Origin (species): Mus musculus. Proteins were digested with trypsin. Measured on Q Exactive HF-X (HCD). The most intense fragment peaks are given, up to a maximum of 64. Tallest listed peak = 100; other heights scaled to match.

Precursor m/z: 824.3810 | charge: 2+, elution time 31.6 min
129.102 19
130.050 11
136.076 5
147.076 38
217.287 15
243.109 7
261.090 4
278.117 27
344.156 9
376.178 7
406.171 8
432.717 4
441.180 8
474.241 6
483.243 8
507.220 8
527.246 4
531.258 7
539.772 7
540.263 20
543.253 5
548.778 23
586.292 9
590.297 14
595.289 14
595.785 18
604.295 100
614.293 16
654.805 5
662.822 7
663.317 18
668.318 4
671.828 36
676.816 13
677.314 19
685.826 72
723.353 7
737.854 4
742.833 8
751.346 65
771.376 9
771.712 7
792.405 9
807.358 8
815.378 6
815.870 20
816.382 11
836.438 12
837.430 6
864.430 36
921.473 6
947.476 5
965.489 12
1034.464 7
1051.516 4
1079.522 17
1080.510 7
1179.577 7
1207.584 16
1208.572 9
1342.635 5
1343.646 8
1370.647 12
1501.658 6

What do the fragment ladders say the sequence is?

With a charge of 2+, the precursor at m/z 824.3810 amounts to 1646.747 Da as a neutral molecule.

y series, C-terminal end first, starting from the mass of water plus a proton (19.018):
y1 147.076: +128.058 = Q
y2 278.117: +131.041 = M
y3 441.180: +163.063 = Y
y 1034.464: +593.284 = a gap (residues unknown)
Beyond the last y ion, up to the whole peptide (MH+): 613.29 = a gap (residues unknown)

b series read N-terminus first; origin at a proton (1.007):
b 543.253: +542.246 = a gap (residues unknown)
b 614.293: +71.040 = A
b 751.346: +137.053 = H
b 864.430: +113.084 = L/I
b 965.489: +101.059 = T
b 1079.522: +114.033 = N
b 1207.584: +128.062 = Q
b 1370.647: +163.063 = Y
(MH+ - H2O) less the final b ion: 259.10 = maybe C + R, or M + Q; order not shown

Result: [542.246 Da]AHLTNQYMQ, incomplete where a mass is shown. Each L may be isoleucine.

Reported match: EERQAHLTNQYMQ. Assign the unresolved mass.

542.246 Da is EERQ, whose residues add up to 542.245.
Peptide mass: 1646.747 Da (calculated).

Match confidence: very high
Assigned peaks:
y1-NH3+ 130.05
Y immonium 136.08
y1+ 147.08
NQ internal 243.11
y2-NH3+ 261.09
y2+ 278.12
TNQ internal 344.16
b6++ 376.18
NQY internal 406.17
b7++ 432.72
y3+ 441.18
b8-H2O++ 474.24
b8++ 483.24
TNQY internal 507.22
b9-H2O++ 531.26
b9++ 540.26
b4+ 543.25
a5+ 586.29
b10-H2O++ 595.29
b10-NH3++ 595.79
b10++ 604.30
b5+ 614.29
b11-H2O++ 676.82
b11-NH3++ 677.31
b11++ 685.83
a6+ 723.35
b12-NH3++ 742.83
b6+ 751.35
precursor-H2O++ 815.38
precursor-NH3++ 815.87
a7+ 836.44
b7+ 864.43
b8-H2O+ 947.48
b8+ 965.49
y8+ 1034.46
b9+ 1079.52
b10+ 1207.58
b11+ 1370.65